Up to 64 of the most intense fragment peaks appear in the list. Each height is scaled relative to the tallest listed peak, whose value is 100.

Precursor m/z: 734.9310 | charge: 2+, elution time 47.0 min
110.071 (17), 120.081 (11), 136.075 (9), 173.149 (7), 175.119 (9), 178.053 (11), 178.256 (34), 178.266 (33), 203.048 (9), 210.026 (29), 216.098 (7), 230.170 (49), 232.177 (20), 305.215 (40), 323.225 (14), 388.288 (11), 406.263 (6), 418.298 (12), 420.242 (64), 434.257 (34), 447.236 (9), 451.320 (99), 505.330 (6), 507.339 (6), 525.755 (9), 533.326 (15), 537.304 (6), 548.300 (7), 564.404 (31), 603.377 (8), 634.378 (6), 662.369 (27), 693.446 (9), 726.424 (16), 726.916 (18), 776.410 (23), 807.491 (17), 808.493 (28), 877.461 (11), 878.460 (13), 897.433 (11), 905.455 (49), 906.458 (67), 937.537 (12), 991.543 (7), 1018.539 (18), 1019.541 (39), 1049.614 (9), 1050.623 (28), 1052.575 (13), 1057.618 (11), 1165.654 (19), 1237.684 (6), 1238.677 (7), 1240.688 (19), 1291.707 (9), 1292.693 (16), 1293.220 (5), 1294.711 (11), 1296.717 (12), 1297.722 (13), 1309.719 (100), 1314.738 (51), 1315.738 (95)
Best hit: (+304.21)-DLENEIK(+304.21) (0.99)
Modifications: a TMTpro tag on the N-terminus and a TMTpro tag on K7 | Molecular formula: C52[13C]14H111N11[15N]4O21 | Calculated monoisotopic mass: 1467.8430 Da | Precursor error: +3.0 ppm | Cleavages seen: 6 of 6 | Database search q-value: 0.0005 | Taxon: Mus musculus | Measured neutral mass: 1467.847 Da
Annotated peaks: 451.32 y1, 420.24 b1, 905.46 b5, 305.22 tag ion, 564.40 y2, 662.37 b3, 776.41 b4, 1018.54 b6, 807.49 y4, 533.33 b2, 878.46 a5 iso1, 877.46 a5, 1049.61 y6, 693.45 y3, 634.38 a3, 505.33 a2

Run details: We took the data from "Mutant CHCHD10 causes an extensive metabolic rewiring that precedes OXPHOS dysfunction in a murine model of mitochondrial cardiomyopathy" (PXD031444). Organism: Mus musculus. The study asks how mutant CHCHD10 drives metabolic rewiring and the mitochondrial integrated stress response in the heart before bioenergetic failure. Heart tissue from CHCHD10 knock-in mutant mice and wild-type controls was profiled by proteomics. Recorded for this sample: material: heart. Proteins were proteolysed with trypsin. Instrument: Orbitrap Fusion Lumos; fragmentation: HCD.